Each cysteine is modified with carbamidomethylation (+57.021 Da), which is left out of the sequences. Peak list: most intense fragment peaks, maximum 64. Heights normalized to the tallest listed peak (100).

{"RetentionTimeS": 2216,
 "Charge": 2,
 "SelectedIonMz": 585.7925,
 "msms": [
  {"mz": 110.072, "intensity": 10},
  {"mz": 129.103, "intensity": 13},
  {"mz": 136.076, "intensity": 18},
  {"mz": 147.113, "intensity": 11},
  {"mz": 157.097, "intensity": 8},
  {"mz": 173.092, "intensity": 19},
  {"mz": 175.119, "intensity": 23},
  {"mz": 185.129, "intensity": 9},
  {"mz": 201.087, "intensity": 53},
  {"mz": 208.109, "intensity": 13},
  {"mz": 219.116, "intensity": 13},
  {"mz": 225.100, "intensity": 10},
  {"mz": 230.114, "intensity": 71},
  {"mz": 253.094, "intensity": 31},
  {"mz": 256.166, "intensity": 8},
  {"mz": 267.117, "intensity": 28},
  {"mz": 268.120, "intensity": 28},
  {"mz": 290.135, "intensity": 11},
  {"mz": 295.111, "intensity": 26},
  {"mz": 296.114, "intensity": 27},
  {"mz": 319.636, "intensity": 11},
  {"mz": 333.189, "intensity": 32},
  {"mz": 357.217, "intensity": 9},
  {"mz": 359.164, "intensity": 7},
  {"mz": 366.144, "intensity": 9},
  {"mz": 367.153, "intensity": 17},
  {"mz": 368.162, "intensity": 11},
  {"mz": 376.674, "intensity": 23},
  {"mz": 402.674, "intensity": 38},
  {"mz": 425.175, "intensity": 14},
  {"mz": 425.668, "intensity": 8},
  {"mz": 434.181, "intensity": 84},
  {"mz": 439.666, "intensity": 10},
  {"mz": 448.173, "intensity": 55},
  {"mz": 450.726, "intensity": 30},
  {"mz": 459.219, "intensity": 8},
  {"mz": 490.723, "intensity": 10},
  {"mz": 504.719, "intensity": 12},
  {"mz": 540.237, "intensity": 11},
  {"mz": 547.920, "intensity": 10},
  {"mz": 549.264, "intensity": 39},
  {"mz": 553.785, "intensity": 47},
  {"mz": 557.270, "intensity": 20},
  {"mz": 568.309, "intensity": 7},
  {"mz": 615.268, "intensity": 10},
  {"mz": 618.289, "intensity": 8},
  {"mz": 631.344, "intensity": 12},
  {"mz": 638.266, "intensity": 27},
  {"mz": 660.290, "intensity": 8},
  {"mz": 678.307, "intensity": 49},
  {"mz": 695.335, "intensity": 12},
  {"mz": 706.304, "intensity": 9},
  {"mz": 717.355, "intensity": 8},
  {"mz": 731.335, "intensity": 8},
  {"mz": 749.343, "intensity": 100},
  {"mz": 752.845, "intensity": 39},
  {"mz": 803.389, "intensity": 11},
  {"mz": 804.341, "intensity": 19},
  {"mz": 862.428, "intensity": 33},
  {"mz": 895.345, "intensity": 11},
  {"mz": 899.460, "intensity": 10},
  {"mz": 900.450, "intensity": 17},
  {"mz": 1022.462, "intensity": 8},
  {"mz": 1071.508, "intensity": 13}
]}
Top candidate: VGGGPGDAADVQK
Match confidence: 90%
Mass error: +2.4 ppm
Explained intensity: 10%
Cleavages seen: 6 of 12
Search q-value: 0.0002
Source protein: Ribosomal protein S6 kinase beta-2 (RPS6KB2, A0A8V0ZQJ2)
Location: 308-320
Observed mass: 1169.570 Da
Peak assignments: 147.113 y1 +K; 631.344 y6; 803.389 y8 +GD; 900.450 y9 +P; 450.726 y9^2; 1071.508 y12 +GGG; 157.097 b2 +VG; 540.237 b7; 357.217 y3-NH3; 129.103 a2

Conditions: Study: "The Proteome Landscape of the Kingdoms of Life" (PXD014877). Sample details: organism: Gallus gallus; fraction: high-pH fraction 7. Protein digestion was performed with trypsin. Instrument and fragmentation method: Q Exactive, HCD.